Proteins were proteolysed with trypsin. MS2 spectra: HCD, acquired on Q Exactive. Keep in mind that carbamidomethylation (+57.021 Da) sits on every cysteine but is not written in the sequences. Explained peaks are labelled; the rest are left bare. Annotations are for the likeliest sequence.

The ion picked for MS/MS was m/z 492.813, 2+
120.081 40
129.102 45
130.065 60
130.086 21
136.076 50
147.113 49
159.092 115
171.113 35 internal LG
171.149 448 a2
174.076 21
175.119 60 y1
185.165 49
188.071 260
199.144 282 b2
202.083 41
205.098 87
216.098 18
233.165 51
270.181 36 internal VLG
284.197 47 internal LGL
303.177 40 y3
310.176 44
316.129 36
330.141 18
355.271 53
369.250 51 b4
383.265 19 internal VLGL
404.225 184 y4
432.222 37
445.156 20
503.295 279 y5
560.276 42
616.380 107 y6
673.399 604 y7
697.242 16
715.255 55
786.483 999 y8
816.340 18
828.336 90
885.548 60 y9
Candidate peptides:
* VVLGLVTGAR - 99%
Modifications: none | Calculated monoisotopic mass: 983.6128 Da | Share of listed intensity explained: 71% | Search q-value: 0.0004